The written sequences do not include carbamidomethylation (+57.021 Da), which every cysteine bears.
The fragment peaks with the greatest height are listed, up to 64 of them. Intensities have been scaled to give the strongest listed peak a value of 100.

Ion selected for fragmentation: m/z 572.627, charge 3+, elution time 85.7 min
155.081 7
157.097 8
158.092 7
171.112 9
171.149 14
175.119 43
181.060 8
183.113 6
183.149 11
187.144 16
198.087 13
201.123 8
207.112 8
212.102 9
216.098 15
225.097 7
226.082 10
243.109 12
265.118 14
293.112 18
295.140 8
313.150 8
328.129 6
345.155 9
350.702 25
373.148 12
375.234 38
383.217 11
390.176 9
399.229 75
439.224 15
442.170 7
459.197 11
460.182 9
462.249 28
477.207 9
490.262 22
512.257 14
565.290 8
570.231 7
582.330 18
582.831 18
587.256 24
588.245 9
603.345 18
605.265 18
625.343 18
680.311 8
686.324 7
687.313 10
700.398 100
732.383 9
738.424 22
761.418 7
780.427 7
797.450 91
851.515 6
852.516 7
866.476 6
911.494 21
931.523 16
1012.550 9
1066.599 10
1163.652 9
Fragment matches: y1 at 175.119; y3 at 375.234; y4 at 490.262; y5 at 603.345; y6 at 700.398; y6++ at 350.702; y7 at 797.450; y7++ at 399.229; y8 at 911.494; y9 at 1012.550; b2 at 243.109; b3 at 390.176; b4 at 477.207; b5 at 605.265; y1-NH3 at 158.092; y7-NH3 at 780.427; b2-H2O at 225.097; b2-NH3 at 226.082; b3-NH3 at 373.148; b4-H2O at 459.197; b4-NH3 at 460.182; b5-H2O at 587.256; b5-NH3 at 588.245; b6-H2O at 686.324; b6-NH3 at 687.313; internal VT-H2O at 183.113; internal SQ-H2O at 198.087; internal VT at 201.123; internal NP at 212.102; internal SQ at 216.098; internal TNP-H2O at 295.140; internal TNP at 313.150
Proposed sequence: QNFSQVTNPPIDSLR
Certainty: 99%
Calculated mass: 1714.8638 Da | Share of listed intensity explained: 64% | Species: Ruegeria pomeroyi
Probably co-isolated: GVYETPGGTILLEAHR (3+, m/z 571.64): b2 at 157.097; y3 at 383.217; y4 at 512.257; y5 at 625.343; y6 at 738.424; y10 at 1066.599; y11 at 1163.652

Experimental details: Species listed for the study: Alteromonas macleodii and Ruegeria pomeroyi DSS-3. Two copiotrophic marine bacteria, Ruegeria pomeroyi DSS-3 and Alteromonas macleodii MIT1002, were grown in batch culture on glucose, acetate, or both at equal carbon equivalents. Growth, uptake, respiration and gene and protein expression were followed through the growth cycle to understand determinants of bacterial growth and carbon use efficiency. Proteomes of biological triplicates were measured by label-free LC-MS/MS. Recorded for this sample: strain: DSS-3; material: cells; medium: acetate. The peptides result from digestion with trypsin. Instrument used: Orbitrap Fusion.